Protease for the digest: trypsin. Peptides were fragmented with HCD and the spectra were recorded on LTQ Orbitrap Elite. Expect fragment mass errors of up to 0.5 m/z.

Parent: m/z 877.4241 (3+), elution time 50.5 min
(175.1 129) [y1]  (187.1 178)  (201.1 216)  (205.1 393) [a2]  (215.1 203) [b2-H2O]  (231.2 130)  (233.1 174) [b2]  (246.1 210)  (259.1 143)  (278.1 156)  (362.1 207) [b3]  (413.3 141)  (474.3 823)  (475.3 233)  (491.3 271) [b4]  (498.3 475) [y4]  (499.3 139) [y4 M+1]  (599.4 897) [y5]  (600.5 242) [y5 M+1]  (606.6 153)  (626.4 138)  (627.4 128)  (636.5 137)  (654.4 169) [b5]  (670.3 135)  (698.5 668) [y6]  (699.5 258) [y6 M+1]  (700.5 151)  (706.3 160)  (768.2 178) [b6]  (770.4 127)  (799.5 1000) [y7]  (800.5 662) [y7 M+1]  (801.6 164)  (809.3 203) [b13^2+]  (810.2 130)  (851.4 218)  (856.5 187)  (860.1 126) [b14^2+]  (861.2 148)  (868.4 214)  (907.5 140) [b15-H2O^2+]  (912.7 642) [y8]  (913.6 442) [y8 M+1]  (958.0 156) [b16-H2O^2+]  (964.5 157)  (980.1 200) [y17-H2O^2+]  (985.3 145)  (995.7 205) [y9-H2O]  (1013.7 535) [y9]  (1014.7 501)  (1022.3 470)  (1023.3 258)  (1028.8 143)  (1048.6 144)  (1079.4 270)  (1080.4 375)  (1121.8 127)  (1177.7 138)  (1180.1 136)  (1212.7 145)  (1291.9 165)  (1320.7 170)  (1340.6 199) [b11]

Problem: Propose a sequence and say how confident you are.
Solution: TMEEYNDTDIQNYTLTVTPILR (firm)